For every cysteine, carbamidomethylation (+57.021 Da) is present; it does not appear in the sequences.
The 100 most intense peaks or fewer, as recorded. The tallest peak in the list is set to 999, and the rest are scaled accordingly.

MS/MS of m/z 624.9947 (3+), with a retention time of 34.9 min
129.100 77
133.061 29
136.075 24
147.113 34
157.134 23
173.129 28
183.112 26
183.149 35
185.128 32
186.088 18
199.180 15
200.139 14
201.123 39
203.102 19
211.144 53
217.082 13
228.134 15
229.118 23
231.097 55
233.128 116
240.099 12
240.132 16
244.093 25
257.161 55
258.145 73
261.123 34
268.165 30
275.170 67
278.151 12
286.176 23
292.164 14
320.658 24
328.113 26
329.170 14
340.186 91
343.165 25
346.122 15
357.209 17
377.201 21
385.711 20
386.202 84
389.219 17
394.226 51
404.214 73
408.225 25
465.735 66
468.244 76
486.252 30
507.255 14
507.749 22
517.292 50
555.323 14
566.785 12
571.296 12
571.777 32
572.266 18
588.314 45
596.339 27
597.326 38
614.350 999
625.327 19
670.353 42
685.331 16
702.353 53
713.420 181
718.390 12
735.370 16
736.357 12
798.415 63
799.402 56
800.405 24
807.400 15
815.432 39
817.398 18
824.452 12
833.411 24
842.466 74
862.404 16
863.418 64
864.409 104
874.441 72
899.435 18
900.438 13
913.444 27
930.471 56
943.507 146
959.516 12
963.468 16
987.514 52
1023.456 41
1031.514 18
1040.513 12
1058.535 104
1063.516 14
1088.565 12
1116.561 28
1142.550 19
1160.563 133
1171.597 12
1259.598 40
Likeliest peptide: PYKQANLDTEVPLEQK
Conf.: 99%
Formula: C83H133N21O28 | Calculated mass: 1871.9629 Da | Precursor error: -0.3 ppm | Share of listed intensity explained: 72% | Backbone bonds with an ion: 13 of 15 | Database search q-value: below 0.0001 | Protein match: General stress protein FMN-binding split barrel domain-containing protein (SMACR_00802, A0A8S8ZZU6) | Location: 71-86 | Precursor neutral mass: 1871.962 Da | Specificity: one end was not made by the enzyme | Order taken from the database: P1-Y2, Q4-A5
Peak assignments: 147.113 [y1 +K] | 275.170 [y2 +Q] | 404.214 [y3 +E] | 517.292 [y4 +L] | 614.350 [y5 +P] | 713.420 [y6 +V] | 357.209 [y6^2] | 842.466 [y7 +E] | 943.507 [y8 +T] | 1058.535 [y9 +D] | 261.123 [b2 +PY] | 389.219 [b3 +K] | 588.314 [b5 +QA] | 702.353 [b6 +N] | 815.432 [b7 +L] | 408.225 [b7^2] | 930.471 [b8 +D] | 465.735 [b8^2] | 1031.514 [b9 +T] | 1160.563 [b10 +E] | 257.161 [y2-H2O] | 258.145 [y2-NH3] | 386.202 [y3-H2O] | 596.339 [y5-H2O] | 597.326 [y5-NH3] | 824.452 [y7-H2O] | 1040.513 [y9-H2O] | 685.331 [b6-NH3] | 343.165 [b6-NH3^2] | 798.415 [b7-NH3] | 913.444 [b8-NH3] | 507.255 [b9-H2O^2] | 507.749 [b9-NH3^2] | 1142.550 [b10-H2O] | 571.777 [b10-H2O^2] | 572.266 [b10-NH3^2] | 233.128 [a2] | 183.149 [internal PL-CO] | 186.088 [internal AN] | 200.139 [internal NL-CO] | 201.123 [internal LD-CO] | 203.102 [internal TE-CO] | 211.144 [internal PL] | 217.082 [internal DT] | 228.134 [internal NL] | 229.118 [internal LD] | 231.097 [internal TE] | 292.164 [internal YK] | 328.113 [internal DTE-H2O] | 340.186 [internal PLE] | 346.122 [internal DTE] | 468.244 [internal PLEQ] | 136.075 [immonium Y]

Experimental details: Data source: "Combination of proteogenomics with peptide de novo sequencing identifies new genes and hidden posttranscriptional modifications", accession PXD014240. The biological material was derived from Sordaria macrospora. Recorded for this sample: strain: R19027 (wild type); genotype: wild type; genome: PRJNA391581; material: mycelium; time: 7 days; medium: BMM liquid medium; method: trypsin digestion, pH 8. Peptides were generated by digestion with trypsin.